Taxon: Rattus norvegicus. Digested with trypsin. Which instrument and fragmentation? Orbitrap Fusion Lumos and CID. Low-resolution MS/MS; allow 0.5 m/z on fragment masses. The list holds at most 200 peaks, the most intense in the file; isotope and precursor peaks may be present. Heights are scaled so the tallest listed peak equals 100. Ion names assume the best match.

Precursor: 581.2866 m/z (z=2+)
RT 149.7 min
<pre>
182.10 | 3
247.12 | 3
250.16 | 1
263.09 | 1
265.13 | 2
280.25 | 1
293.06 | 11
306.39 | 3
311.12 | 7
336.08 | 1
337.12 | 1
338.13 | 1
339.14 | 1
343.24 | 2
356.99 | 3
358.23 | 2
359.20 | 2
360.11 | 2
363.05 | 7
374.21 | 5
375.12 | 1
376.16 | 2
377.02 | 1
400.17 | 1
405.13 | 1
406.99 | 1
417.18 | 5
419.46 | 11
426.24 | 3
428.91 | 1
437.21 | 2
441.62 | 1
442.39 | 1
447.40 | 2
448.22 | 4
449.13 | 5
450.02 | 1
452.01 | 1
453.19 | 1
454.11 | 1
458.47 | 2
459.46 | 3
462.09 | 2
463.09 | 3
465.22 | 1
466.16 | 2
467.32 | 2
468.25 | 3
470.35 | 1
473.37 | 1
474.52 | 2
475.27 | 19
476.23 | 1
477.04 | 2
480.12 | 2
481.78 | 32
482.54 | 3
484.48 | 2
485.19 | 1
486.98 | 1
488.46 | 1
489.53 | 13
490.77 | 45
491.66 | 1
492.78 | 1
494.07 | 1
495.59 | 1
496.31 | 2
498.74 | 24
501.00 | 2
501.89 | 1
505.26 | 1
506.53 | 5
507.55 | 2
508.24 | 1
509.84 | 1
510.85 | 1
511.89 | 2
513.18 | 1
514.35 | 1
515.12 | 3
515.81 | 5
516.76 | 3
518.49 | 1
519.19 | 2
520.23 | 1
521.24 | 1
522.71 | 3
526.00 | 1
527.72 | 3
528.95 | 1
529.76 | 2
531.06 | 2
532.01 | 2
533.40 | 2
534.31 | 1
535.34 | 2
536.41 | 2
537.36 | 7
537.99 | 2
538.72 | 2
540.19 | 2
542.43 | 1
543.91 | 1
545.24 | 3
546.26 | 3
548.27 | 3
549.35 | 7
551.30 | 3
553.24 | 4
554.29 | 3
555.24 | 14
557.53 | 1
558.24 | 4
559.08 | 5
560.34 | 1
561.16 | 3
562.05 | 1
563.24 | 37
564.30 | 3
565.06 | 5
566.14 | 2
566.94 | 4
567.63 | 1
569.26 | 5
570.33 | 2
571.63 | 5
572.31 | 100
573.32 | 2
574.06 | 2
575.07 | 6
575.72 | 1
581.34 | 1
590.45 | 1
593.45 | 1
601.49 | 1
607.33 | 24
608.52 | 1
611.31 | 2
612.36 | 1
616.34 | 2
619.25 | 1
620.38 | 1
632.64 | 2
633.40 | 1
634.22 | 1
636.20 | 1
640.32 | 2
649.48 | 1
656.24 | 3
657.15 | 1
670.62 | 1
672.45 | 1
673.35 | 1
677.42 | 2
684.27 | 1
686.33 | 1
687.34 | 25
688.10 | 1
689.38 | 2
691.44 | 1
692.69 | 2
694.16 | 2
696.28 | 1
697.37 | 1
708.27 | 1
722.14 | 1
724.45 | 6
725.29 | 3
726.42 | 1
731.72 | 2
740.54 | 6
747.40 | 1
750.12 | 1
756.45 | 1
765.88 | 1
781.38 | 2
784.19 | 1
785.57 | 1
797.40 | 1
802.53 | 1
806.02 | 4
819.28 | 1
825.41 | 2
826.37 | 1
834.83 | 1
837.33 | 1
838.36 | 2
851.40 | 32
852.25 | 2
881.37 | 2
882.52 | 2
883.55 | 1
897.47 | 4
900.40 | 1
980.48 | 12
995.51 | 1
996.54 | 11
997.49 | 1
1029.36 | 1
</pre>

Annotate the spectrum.
- y1 +Y, 182.10
- y2 +E, 311.12
- y4 +PM[Oxidation], 555.24
- y5 +T, 656.24
- b1 +[TMT6plex]-I, 343.24
- b3 +YT, 607.33
- b5 +PM[Oxidation], 851.40
- b6 +E, 980.48
- y2-H2O, 293.06
- b4-NH3, 687.34
- precursor-H2O++, 572.31
- b3 isotope, 608.52
- y5 isotope, 657.15
- b5 isotope, 852.25

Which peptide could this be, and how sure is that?
[TMT6plex]-IYTPM[Oxidation]EY (98%)